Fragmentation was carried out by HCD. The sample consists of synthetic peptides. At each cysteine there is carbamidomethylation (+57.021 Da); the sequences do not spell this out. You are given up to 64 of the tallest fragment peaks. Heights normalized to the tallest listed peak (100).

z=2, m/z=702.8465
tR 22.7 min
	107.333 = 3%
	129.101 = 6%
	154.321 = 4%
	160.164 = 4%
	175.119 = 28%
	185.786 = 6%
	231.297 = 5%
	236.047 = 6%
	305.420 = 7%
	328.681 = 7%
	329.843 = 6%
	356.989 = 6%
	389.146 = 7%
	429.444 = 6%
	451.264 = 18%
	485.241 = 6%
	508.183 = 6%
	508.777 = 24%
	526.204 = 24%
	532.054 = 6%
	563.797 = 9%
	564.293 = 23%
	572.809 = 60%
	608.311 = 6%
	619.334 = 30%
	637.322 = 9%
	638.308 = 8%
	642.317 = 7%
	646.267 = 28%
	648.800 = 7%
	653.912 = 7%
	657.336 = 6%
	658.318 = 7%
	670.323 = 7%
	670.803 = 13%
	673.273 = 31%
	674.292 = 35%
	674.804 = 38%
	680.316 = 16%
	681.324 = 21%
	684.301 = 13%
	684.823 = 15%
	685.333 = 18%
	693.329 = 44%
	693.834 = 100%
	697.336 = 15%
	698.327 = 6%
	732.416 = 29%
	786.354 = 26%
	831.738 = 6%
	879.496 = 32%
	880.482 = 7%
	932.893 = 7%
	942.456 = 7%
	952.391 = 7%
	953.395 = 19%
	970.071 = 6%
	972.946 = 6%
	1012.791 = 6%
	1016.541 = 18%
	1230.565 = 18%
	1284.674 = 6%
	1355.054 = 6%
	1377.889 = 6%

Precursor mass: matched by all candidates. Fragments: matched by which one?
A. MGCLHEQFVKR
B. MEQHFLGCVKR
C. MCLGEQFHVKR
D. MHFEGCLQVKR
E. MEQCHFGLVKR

Best fit: B
Ion types: b and y; matched: 3 for A, 13 for B, 3 for C, 3 for D and 7 for E.

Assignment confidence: secure, 99%
Peak labels: y1 (175.119), b3 (389.146), y8(2+) (508.777), b4 (526.204), y9-NH3(2+) (564.293), y9(2+) (572.809), y5 (619.334), y10(2+) (637.322), b5 (673.273), parent-H2O(2+) (693.834), y6 (732.416), b6 (786.354), y7 (879.496), y8 (1016.541), b10 (1230.565)